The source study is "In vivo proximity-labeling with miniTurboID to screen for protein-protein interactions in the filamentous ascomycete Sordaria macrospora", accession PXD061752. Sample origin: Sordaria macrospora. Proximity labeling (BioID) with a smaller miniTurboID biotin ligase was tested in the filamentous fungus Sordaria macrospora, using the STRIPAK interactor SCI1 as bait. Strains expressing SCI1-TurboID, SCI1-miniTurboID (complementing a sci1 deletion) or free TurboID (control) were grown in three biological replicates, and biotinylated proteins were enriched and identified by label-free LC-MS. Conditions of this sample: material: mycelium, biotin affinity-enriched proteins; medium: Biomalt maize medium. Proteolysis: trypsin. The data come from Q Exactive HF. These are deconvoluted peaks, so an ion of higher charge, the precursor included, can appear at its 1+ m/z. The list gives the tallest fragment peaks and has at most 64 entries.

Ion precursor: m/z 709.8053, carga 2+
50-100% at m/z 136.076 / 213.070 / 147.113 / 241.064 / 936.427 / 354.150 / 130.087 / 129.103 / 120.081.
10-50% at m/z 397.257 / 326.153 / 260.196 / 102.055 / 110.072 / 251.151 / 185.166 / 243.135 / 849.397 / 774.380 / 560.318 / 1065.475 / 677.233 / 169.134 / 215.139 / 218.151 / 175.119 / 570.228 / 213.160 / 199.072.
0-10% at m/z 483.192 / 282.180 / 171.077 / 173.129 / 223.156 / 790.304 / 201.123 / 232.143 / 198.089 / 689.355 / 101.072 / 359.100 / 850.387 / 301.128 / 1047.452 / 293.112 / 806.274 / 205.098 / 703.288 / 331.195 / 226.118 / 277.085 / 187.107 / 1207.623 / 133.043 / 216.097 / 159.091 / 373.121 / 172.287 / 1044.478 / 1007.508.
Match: C(pyrocam)PIESC(cam)EYHIK
Estimated confidence: fair
Measured neutral mass: 1417.596 Da
Interpreted peaks: y1+ (147.113); y2+ (260.196); y3+ (397.257); y4+ (560.318); y5+ (689.355); y6+ (849.397); y7+ (936.427); y8+ (1065.475); b2+ (241.064); b3+ (354.150); b4+ (483.192); b5+ (570.228); y1-H2O+ (129.103); y1-NH3+ (130.087); y8-H2O+ (1047.452); a2+ (213.070); a3+ (326.153); IE-CO internal (215.139); HI-CO internal (223.156); IE internal (243.135); HI internal (251.151); EY internal (293.112); YH internal (301.128); imm(E) (102.055); imm(H) (110.072); imm(C(cam)) (133.043); imm(Y) (136.076)